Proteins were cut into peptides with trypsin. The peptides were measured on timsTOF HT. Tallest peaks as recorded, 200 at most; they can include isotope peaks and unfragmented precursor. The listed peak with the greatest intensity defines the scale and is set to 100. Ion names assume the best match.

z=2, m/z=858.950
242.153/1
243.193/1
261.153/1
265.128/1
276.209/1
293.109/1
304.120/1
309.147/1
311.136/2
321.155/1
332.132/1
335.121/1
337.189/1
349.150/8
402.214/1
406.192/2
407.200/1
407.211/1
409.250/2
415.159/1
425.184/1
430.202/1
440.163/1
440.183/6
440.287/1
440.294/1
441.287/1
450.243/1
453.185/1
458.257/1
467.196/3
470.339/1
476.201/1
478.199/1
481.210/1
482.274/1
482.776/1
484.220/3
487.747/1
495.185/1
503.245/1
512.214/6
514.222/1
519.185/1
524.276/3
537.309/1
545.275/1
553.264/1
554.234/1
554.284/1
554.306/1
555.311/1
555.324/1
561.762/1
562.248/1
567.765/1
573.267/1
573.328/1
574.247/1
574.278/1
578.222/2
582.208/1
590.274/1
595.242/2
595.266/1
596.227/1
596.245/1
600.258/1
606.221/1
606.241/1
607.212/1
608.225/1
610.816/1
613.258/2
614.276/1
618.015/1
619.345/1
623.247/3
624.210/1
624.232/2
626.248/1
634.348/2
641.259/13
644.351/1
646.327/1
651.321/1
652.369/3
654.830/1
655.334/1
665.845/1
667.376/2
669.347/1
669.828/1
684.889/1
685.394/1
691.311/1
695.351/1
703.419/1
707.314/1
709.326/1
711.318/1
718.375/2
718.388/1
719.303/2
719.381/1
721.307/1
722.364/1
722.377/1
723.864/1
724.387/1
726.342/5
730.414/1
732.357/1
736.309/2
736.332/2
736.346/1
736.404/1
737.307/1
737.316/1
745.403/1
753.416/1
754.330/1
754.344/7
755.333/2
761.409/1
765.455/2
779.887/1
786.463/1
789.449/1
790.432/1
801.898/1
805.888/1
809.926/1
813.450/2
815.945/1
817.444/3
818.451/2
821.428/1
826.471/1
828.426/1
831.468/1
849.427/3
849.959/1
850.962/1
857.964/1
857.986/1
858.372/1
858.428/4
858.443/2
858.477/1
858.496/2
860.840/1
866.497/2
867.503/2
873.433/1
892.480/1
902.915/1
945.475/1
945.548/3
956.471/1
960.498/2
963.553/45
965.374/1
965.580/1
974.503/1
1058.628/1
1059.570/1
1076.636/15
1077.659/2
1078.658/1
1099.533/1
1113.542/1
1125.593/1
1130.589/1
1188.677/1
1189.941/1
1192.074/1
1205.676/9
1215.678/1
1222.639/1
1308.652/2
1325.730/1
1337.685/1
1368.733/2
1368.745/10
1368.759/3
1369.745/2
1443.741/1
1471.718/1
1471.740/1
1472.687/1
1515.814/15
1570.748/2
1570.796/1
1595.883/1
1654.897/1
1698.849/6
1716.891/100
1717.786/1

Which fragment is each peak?
1716.891 parent, 963.553 y8, 1076.636 y9, 1515.814 y12, 641.259 b5, 1368.745 y11, 1205.676 y10, 349.150 b3, 754.344 b6, 440.183 internal FYE, 512.214 b4, 484.220 a4, 524.276 y4, 945.548 y8-H2O, 623.247 b5-H2O, 652.369 y5, 736.332 b6-H2O, 866.497 y7, 1369.745 y11+i, 624.232 b5-NH3, 765.455 y6, 718.375 internal PTLKDY, 409.250 y3, 634.348 y5-H2O, 1308.652 b11, 867.503 y7+i, 719.381 internal PTLKDY+i, 684.889 y11^2, 321.155 a3, 1570.796 b13, 495.185 b4-NH3, 440.287 internal PTLK, 482.274 y8^2, 1471.718 b12, 425.184 internal NFY, 1058.628 y9-H2O, 685.394 y11^2+i, 332.132 b3-NH3, 482.776 y8^2+i, 553.264 internal FYEL, 646.327 b11-NH3^2, 441.287 internal PTLK+i, 654.830 b11^2, 655.334 b11^2+i

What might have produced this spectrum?
SNFYELPTLKDYVK [0.99]

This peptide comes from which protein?
SH3 domain-containing protein (D1632_08155, A0A3M7LC13), residues 298 to 311.

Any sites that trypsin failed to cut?
No cut occurred after K10, so the count is 1.

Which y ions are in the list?
y3, y4, y5, y6, y7, y8, y9, y10, y11 and y12.